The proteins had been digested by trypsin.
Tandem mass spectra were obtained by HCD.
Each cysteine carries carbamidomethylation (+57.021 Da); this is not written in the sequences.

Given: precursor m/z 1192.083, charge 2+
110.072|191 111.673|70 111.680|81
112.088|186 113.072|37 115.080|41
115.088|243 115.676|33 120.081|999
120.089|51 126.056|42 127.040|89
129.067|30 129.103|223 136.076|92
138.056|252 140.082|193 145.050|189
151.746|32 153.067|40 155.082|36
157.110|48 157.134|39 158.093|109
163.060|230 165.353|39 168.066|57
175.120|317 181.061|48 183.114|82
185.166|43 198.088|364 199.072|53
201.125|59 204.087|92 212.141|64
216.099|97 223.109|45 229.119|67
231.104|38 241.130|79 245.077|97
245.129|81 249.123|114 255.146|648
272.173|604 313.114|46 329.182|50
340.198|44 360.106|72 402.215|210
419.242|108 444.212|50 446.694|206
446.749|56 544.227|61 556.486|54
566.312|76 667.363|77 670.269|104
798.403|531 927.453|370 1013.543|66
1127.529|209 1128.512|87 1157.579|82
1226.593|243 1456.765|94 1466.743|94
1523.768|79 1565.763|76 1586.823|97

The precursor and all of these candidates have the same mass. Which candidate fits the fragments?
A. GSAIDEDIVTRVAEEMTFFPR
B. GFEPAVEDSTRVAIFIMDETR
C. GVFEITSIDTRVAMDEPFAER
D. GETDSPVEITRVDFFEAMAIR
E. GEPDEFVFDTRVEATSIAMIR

Option A: GSAIDEDIVTRVAEEMTFFPR. For the b and y ions, the match counts are 13 for A, 1 for B, 1 for C, 1 for D and 2 for E.

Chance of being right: 0.99
Fragment ions: 120.08 -> immonium F, 255.15 -> y2-NH3, 272.17 -> y2, 798.40 -> y6, 927.45 -> y7, 198.09 -> b3-H2O, 175.12 -> y1, 1226.59 -> y10, 402.22 -> y3-NH3, 1127.53 -> y9, 112.09 -> immonium R-NH3, 249.12 -> int. TF, 158.09 -> y1-NH3, 419.24 -> y3, 670.27 -> b7-H2O, 216.10 -> b3, 245.08 -> int. DE, 183.11 -> int. VT-H2O, 1157.58 -> b11, 245.13 -> int. FP, 667.36 -> y5, 566.31 -> y4, 360.11 -> int. DED, 229.12 -> int. ID, 201.13 -> int. VT, 444.21 -> b5, 329.18 -> b4, 157.11 -> y1-H2O